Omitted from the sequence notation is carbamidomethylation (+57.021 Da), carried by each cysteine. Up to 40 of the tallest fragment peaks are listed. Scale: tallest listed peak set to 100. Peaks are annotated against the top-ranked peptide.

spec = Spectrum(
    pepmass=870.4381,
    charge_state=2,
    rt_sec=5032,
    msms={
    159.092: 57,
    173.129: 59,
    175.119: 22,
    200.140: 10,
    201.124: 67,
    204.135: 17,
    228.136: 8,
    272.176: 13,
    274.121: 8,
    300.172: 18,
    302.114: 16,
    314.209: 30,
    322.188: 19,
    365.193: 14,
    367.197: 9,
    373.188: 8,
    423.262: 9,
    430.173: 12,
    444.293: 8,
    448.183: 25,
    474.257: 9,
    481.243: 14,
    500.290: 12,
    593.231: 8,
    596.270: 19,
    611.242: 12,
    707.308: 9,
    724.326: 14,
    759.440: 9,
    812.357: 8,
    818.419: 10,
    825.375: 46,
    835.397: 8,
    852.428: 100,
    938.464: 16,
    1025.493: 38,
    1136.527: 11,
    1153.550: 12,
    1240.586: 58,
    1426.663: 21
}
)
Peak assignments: 159.092 [imm. W], 173.129 [a2+], 201.124 [b2+], 204.135 [y2+], 272.176 [internal-LW-CO], 274.121 [internal-WS], 300.172 [internal-LW], 314.209 [b3+], 367.197 [y3+], 481.243 [y4+], 500.290 [b4+], 596.270 [y5+], 707.308 [y6-NH3+], 724.326 [y6+], 825.375 [y7+], 938.464 [y8+], 1025.493 [y9+], 1136.527 [y10-NH3+], 1153.550 [y10+], 1240.586 [y11+], 1426.663 [y12+]
Top hit: SILWSQSITQDNYGK
Assignment confidence: very high
Modified residues: none
Molecular formula: C77H118N20O26
Backbone bonds with an ion: 12 of 14
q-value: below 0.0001
Measured neutral mass: 1738.862 Da
Residues the ladder does not order: S1-I2, G14-K15

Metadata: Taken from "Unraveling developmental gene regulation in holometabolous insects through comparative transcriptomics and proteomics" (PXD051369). Sample from Bombyx mori. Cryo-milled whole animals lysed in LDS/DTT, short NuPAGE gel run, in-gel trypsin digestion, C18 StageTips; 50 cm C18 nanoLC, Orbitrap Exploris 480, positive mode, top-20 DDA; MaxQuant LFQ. Conditions of this sample: material: whole animal; time: pupa, day 3 post-pupation; stage: pupa. Digestion: trypsin. The instrument was Orbitrap Exploris 480, and the fragmentation method was HCD.